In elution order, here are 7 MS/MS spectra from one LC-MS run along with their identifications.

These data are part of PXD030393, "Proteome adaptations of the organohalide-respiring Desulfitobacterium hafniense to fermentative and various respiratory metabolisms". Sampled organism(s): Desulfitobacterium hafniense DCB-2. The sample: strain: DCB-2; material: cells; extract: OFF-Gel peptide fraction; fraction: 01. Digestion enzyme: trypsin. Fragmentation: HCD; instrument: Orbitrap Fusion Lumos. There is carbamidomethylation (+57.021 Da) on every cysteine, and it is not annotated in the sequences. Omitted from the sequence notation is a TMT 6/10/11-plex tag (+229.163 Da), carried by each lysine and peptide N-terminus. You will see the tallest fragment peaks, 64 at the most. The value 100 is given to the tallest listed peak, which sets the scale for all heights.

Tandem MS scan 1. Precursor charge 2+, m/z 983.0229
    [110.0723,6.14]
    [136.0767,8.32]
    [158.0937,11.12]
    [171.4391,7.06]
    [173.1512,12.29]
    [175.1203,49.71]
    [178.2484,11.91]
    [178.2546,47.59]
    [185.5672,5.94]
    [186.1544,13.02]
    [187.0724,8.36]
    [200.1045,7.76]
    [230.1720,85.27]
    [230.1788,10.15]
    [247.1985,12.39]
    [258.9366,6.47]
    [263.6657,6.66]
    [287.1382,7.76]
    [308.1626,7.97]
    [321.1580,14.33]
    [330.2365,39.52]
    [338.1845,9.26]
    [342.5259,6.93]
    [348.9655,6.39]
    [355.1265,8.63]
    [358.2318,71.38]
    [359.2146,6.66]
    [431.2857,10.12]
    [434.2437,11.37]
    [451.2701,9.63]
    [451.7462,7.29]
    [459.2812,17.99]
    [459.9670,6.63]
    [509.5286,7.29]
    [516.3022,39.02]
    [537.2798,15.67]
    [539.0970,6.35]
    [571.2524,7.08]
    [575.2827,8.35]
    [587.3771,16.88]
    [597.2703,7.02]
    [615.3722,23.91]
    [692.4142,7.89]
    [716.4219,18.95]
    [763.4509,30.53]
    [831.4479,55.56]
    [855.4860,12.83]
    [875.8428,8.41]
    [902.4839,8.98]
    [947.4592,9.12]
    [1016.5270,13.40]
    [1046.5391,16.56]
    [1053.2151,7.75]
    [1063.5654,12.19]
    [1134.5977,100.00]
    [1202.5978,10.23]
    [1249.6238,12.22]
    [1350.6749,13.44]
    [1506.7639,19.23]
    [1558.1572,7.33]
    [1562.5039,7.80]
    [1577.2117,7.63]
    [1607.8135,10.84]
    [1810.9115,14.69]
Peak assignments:
mz,ion
175.1203,y1 +R
338.1845,y2 +Y
451.2701,y3 +L
692.4142,y5 +QI
763.4509,y6 +A
1063.5654,y9 +NGE
1134.5977,y10 +A
1249.6238,y11 +D
1350.6749,y12 +T
1506.7639,y14 +GV
1607.8135,y15 +T
358.2318,b1 +Q
459.2812,b2 +T
516.3022,b3 +G
615.3722,b4 +V
716.4219,b5 +T
831.4479,b6 +D
902.4839,b7 +A
1016.5270,b8 +N
1202.5978,b10 +GE
158.0937,y1-NH3
321.1580,y2-NH3
434.2437,y3-NH3
1046.5391,y9-NH3
330.2365,a1
431.2857,a2
587.3771,a4
187.0724,DA internal
200.1045,AQ internal
136.0767,imm(Y)
230.1720,tag ion
Peptide: QTGVTDANGEAQILYR
Est. probability: 99%
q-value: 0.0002; From protein: LPXTG-motif cell wall anchor domain protein (Dhaf_4303, B8FUN8); Neutral mass: 1964.031 Da; Stretches of unproven order: G9-E10, Q12-I13

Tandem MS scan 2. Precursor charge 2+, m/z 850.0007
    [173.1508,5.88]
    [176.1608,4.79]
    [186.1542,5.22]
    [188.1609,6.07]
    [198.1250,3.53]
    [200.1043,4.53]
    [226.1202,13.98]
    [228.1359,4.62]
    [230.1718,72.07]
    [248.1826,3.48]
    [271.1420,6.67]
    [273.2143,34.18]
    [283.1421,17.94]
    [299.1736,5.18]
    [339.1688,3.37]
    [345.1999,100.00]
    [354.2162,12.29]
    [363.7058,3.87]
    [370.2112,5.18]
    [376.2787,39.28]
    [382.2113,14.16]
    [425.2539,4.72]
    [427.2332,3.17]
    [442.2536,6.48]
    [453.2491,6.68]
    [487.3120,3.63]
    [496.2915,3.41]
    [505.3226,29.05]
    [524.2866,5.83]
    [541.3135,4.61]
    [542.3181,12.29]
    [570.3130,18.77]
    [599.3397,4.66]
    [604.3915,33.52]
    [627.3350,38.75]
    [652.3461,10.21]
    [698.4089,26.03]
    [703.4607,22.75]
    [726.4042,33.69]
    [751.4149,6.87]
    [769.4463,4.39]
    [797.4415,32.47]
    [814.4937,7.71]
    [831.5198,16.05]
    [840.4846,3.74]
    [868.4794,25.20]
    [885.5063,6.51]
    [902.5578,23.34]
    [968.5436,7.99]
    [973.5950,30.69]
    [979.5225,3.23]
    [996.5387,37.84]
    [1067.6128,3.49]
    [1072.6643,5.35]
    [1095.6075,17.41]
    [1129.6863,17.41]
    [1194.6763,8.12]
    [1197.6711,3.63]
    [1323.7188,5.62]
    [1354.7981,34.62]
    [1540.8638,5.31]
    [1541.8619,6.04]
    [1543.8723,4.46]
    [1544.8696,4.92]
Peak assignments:
mz,ion
376.2787,y1 +K
505.3226,y2 +E
604.3915,y3 +V
703.4607,y4 +V
831.5198,y5 +Q
902.5578,y6 +A
973.5950,y7 +A
1072.6643,y8 +V
1129.6863,y9 +G
1354.7981,y11 +PQ
345.1999,b1 +D
442.2536,b2 +P
570.3130,b3 +Q
627.3350,b4 +G
726.4042,b5 +V
797.4415,b6 +A
868.4794,b7 +A
996.5387,b8 +Q
1095.6075,b9 +V
1194.6763,b10 +V
1323.7188,b11 +E
487.3120,y2-H2O
814.4937,y5-NH3
542.3181,a3
599.3397,a4
698.4089,a5
769.4463,a6
840.4846,a7
968.5436,a8
1067.6128,a9
198.1250,PQ-CO internal
200.1043,AQ internal
226.1202,PQ internal
228.1359,QV internal
271.1420,AAQ internal
283.1421,PQG internal
299.1736,AQV internal
370.2112,VAAQ internal
382.2113,PQGV internal
453.2491,PQGVA internal
524.2866,PQGVAA internal
230.1718,tag ion
Peptide: DPQGVAAQVVEK
Est. probability: 99%
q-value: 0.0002; From protein: Electron transfer flavoprotein small subunit (Dhaf_2776, B8FX81); Neutral mass: 1697.987 Da; Stretches of unproven order: none

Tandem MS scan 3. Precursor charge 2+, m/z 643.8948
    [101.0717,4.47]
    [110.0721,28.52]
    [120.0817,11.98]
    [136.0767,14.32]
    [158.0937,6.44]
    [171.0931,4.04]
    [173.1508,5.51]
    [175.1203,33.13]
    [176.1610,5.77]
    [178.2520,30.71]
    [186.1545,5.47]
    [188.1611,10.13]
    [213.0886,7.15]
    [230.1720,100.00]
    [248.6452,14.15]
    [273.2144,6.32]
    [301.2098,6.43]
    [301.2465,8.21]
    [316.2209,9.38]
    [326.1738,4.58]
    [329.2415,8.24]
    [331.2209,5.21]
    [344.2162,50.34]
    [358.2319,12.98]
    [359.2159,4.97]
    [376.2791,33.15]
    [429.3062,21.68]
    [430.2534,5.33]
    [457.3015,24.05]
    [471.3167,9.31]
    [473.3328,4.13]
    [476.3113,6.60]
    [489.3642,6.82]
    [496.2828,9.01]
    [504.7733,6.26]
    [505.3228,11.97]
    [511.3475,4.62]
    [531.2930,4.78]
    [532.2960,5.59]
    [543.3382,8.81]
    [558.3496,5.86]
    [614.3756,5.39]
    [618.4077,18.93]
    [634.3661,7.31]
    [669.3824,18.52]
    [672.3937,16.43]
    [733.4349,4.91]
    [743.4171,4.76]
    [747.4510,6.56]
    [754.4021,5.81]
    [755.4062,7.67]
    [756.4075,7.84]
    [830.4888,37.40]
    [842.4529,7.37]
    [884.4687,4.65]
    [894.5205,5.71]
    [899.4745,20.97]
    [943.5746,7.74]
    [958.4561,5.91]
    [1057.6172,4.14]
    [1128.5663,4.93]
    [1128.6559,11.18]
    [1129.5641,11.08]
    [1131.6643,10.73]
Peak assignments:
mz,ion
376.2791,y1 +K
505.3228,y2 +E
618.4077,y3 +L
733.4349,y4 +D
830.4888,y5 +P
943.5746,y6 +L
344.2162,b1 +N
457.3015,b2 +L
669.3824,b4 +PD
316.2209,a1
429.3062,a2
326.1738,LPD internal
230.1720,tag ion
Peptide: NLPDLEK
Est. probability: 99%
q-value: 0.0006; From protein: Demethylmenaquinone methyltransferase (menG, Q24W96); Neutral mass: 1285.775 Da; Stretches of unproven order: none

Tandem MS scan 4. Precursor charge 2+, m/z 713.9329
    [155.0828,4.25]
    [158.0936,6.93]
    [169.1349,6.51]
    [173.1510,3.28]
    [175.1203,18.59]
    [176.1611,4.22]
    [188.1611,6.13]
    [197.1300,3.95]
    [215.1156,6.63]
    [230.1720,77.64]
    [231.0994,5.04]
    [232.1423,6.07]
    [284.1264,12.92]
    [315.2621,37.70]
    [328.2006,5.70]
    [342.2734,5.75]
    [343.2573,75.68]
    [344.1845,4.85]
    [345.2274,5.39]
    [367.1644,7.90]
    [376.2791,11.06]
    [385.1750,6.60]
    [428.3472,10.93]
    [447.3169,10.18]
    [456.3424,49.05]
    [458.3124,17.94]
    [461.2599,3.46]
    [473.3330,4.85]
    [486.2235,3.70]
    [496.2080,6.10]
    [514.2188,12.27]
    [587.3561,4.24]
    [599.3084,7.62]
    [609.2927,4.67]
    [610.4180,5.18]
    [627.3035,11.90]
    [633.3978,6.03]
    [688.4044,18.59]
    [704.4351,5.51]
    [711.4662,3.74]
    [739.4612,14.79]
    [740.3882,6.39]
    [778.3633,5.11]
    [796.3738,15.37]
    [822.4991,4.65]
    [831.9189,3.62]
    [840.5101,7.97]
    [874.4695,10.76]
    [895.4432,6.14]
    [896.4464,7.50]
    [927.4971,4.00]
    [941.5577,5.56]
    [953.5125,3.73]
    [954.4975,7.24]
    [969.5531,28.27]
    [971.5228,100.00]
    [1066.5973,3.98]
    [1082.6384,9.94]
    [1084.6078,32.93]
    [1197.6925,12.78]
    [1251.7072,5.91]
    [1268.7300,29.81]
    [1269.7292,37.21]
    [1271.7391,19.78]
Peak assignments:
mz,ion
175.1203,y1 +R
232.1423,y2 +G
345.2274,y3 +L
458.3124,y4 +L
587.3561,y5 +E
688.4044,y6 +T
874.4695,y8 +GE
971.5228,y9 +P
1084.6078,y10 +L
343.2573,b1 +L
456.3424,b2 +L
610.4180,b4 +PG
739.4612,b5 +E
840.5101,b6 +T
969.5531,b7 +E
1082.6384,b8 +L
158.0936,y1-NH3
215.1156,y2-NH3
328.2006,y3-NH3
953.5125,y9-H2O
954.4975,y9-NH3
1066.5973,y10-H2O
822.4991,b6-H2O
315.2621,a1
428.3472,a2
711.4662,a5
941.5577,a7
155.0828,PG internal
231.0994,ET internal
284.1264,PGE internal
344.1845,TEL internal
385.1750,PGET internal
514.2188,PGETE internal
627.3035,PGETEL internal
230.1720,tag ion
Peptide: LLPGETELLGR
Est. probability: 99%
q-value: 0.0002; From protein: Thioredoxin-disulfide reductase (Dhaf_2475, B8FU89); Neutral mass: 1425.851 Da; Stretches of unproven order: none

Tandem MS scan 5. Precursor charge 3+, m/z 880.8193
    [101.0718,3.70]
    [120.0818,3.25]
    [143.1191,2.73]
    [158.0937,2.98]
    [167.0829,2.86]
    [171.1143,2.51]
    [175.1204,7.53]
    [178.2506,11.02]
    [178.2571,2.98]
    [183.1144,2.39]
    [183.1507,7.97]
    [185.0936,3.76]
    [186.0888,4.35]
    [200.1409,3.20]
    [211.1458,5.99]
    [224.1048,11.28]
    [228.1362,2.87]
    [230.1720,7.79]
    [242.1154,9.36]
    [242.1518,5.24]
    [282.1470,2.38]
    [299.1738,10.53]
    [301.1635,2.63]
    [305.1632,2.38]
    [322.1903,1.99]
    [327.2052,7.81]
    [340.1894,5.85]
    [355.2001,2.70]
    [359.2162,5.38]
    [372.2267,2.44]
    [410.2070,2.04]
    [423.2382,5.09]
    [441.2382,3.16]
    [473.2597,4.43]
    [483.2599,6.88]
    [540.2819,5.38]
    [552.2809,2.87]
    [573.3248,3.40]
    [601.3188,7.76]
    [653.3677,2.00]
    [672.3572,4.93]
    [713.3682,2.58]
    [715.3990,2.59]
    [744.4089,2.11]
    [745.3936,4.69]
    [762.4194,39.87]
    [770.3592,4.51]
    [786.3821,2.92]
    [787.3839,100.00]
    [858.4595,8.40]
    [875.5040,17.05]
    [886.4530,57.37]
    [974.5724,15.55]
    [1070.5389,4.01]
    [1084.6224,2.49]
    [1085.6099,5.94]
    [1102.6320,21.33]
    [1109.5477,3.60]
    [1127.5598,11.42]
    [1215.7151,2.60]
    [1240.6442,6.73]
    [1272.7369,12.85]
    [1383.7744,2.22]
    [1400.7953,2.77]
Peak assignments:
mz,ion
175.1204,y1 +R
322.1903,y2 +F
423.2382,y3 +T
552.2809,y4 +E
762.4194,y6 +PI
875.5040,y7 +I
974.5724,y8 +V
1102.6320,y9 +Q
1215.7151,y10 +I
1272.7369,y11 +G
1400.7953,y12 +Q
359.2162,b1 +E
473.2597,b2 +N
601.3188,b3 +Q
672.3572,b4 +A
787.3839,b5 +D
886.4530,b6 +V
1070.5389,b8 +PS
1127.5598,b9 +G
1240.6442,b10 +L
158.0937,y1-NH3
305.1632,y2-NH3
744.4089,y6-H2O
745.3936,y6-NH3
1084.6224,y9-H2O
1085.6099,y9-NH3
1383.7744,y12-NH3
770.3592,b5-NH3
1109.5477,b9-H2O
573.3248,a3
858.4595,a6
143.1191,GL-CO internal
167.0829,PS-H2O internal
171.1143,GL internal
183.1507,IP-CO internal
185.0936,PS internal
186.0888,QG internal
200.1409,QV-CO internal
211.1458,IP internal
224.1048,PSG-H2O internal
228.1362,QV internal
242.1154,PSG internal
242.1518,LQ internal
299.1738,GLQ internal
340.1894,PIE internal
355.2001,PSGL internal
441.2382,PIET internal
483.2599,PSGLQ internal
540.2819,PSGLQG internal
101.0718,imm(Q)
120.0818,imm(F)
230.1720,tag ion
Peptide: ENQADVPSGLQGIQVIPIETFR
Est. probability: 99%
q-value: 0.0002; From protein: endopeptidase La (Dhaf_4930, B8G0I8); Neutral mass: 2639.436 Da; Stretches of unproven order: P7-S8, P17-I18

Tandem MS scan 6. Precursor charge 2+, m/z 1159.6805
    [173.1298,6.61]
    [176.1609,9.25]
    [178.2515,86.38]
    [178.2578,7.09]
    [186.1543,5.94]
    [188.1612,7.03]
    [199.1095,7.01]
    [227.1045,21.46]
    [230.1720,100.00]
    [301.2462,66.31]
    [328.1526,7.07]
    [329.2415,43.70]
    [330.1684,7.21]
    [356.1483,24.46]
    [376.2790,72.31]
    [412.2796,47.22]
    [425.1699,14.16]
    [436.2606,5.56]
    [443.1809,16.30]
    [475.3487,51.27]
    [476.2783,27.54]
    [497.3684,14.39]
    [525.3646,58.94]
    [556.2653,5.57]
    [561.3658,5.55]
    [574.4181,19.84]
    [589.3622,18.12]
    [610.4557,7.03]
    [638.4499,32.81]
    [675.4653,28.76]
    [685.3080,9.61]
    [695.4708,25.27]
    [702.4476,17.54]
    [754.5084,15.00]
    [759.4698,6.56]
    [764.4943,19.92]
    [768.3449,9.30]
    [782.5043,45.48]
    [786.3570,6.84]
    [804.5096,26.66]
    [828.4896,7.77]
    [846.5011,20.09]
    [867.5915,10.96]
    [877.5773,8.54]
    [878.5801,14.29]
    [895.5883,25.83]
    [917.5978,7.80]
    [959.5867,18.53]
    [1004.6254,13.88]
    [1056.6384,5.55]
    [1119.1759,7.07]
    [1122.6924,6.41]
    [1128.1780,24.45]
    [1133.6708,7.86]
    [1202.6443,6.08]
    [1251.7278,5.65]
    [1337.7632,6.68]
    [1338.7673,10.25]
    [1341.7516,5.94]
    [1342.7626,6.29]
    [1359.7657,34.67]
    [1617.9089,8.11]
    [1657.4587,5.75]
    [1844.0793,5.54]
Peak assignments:
mz,ion
376.2790,y1 +K
475.3487,y2 +V
574.4181,y3 +V
675.4653,y4 +T
804.5096,y5 +E
917.5978,y6 +I
1004.6254,y7 +S
1133.6708,y8 +E
1359.7657,y10 +PE
329.2415,b1 +V
476.2783,b2 +M[Oxidation]
589.3622,b3 +L
702.4476,b4 +I
759.4698,b5 +G
846.5011,b6 +S
959.5867,b7 +L
1056.6384,b8 +P
1341.7516,y10-H2O
412.2796,b2-CH4SO
525.3646,b3-CH4SO
638.4499,b4-CH4SO
695.4708,b5-CH4SO
782.5043,b6-CH4SO
828.4896,b6-H2O
895.5883,b7-CH4SO
1337.7632,b11-CH4SO
301.2462,a1
561.3658,a3
330.1684,ESI internal
356.1483,PEE internal
443.1809,PEES internal
556.2653,PEESI internal
685.3080,PEESIE internal
230.1720,tag ion
1338.7673,b11-CH4SO M+1
1342.7626,y10-H2O M+1
Peptide: VM[Oxidation]LIGSLPEESIETVVK
Est. probability: 99%
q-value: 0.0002; From protein: Alanine racemase (Dhaf_1342, B8G280); Neutral mass: 2317.346 Da; Stretches of unproven order: none

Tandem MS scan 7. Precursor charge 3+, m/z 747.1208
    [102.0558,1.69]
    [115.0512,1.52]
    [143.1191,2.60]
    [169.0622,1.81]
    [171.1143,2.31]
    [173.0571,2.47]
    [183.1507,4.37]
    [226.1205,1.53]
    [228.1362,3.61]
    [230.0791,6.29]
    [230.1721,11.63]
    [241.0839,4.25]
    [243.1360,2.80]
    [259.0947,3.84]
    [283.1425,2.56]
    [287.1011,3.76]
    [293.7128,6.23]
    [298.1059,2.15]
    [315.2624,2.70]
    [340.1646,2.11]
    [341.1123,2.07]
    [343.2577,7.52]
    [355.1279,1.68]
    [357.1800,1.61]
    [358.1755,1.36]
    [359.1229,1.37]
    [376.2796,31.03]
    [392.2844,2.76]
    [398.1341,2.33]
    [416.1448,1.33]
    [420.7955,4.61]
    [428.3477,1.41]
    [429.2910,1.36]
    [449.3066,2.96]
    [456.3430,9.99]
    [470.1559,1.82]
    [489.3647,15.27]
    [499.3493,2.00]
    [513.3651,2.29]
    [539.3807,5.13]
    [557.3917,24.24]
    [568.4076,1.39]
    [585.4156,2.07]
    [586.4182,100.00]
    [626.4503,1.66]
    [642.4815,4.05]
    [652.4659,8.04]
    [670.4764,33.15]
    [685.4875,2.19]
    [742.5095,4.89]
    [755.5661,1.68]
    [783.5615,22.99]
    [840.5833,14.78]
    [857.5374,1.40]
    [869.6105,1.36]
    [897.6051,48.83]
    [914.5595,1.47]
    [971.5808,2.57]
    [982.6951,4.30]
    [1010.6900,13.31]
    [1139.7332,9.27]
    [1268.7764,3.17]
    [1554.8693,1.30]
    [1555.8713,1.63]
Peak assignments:
mz,ion
376.2796,y1 +K
489.3647,y2 +L
586.4182,y3 +P
293.7128,y3++
685.4875,y4 +V
742.5095,y5 +G
857.5374,y6 +D
914.5595,y7 +G
971.5808,y8 +G
343.2577,b1 +L
456.3430,b2 +L
557.3917,b3 +T
670.4764,b4 +I
783.5615,b5 +L
840.5833,b6 +G
897.6051,b7 +G
1010.6900,b8 +L
1139.7332,b9 +E
1268.7764,b10 +E
1554.8693,b14
568.4076,y3-H2O
539.3807,b3-H2O
652.4659,b4-H2O
315.2624,a1
428.3477,a2
642.4815,a4
755.5661,a5
869.6105,a7
982.6951,a8
115.0512,GG internal
143.1191,LG-CO internal
171.1143,LG internal
173.0571,GD internal
228.1362,LGG internal
230.0791,GGD internal
241.0839,EE-H2O internal
243.1360,LE internal
259.0947,EE internal
287.1011,GGDG internal
357.1800,GGLE internal
359.1229,EGGD internal
102.0558,imm(E)
230.1721,tag ion
1555.8713,b14 M+1
Peptide: LLTILGGLEEGGDGVPLK
Est. probability: 99%
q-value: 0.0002; From protein: 4Fe-4S ferredoxin-type domain-containing protein (Dhaf_3083, B8G045); Neutral mass: 2238.341 Da; Stretches of unproven order: none